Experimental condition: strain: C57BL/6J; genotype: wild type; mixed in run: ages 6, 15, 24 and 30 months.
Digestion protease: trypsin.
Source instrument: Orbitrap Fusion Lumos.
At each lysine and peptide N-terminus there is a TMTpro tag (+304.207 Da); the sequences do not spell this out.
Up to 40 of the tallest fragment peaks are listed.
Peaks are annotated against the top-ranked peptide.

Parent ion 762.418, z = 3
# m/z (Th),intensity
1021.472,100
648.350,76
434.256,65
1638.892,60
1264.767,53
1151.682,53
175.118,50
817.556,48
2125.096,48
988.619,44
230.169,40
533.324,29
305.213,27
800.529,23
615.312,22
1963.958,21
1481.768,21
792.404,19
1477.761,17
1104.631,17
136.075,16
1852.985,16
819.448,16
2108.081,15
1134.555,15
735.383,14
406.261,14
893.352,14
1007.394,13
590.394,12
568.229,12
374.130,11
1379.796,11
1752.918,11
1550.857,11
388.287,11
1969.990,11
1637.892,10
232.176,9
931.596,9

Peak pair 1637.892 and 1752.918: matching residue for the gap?
The distance between the peaks is 115.026, which fits the residue mass of aspartate (D), 115.027.

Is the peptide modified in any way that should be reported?
No modification to report.

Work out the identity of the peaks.
175.118 = y1 +R, 817.556 = y4 +PIK, 931.596 = y5 +N, 988.619 = y6 +G, 1151.682 = y7 +Y, 1264.767 = y8 +I, 1379.796 = y9 +D, 1550.857 = y11 +GN, 1637.892 = y12 +S, 819.448 = y12^2, 1752.918 = y13 +D, 434.256 = b1 +E, 533.324 = b2 +V, 648.350 = b3 +D, 735.383 = b4 +S, 792.404 = b5 +G, 1021.472 = b7 +ND, 1134.555 = b8 +I, 590.394 = y2-NH3, 800.529 = y4-NH3, 406.261 = a1, 374.130 = internal DSGN, 136.075 = imm Y, 305.213 = whole tag

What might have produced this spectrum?
EVDSGNDIYGNPIKR
Conf.: firm

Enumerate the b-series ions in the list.
b1, b2, b3, b4, b5, b7 and b8.